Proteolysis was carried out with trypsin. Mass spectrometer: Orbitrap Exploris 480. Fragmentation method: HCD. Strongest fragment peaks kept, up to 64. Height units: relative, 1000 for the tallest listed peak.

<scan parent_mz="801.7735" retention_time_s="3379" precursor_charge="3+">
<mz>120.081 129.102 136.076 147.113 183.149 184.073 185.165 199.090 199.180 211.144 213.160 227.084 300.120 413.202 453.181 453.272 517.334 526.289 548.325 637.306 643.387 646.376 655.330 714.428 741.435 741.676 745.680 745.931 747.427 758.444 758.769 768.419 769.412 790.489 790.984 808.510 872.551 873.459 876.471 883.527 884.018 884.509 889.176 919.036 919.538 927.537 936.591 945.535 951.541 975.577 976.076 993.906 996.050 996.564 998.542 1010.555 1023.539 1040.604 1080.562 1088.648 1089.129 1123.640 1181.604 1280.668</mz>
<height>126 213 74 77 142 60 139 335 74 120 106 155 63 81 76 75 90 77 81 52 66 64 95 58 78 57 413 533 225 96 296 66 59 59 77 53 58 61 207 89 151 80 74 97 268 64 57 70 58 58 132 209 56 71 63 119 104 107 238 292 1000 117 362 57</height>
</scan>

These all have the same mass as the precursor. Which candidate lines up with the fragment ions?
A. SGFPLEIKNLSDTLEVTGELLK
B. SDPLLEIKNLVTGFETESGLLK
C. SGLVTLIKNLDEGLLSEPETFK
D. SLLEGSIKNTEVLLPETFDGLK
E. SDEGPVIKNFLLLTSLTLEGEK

Answer: B
Matched b and y ions stand at 2 for A, 17 for B, 1 for C, 1 for D and 2 for E.

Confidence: almost certain, 99%
Fragment ions: 120.081 -> F immonium, 129.102 -> y1-H2O, 147.113 -> y1, 300.120 -> b3, 413.202 -> b4, 453.272 -> PLLE internal, 517.334 -> y5, 526.289 -> b5, 646.376 -> y6, 655.330 -> b6, 747.427 -> y7, 768.419 -> b7, 876.471 -> y8, 996.050 -> y18++, 1010.555 -> b9, 1023.539 -> y9, 1080.562 -> y10, 1123.640 -> b10, 1181.604 -> y11, 1280.668 -> y12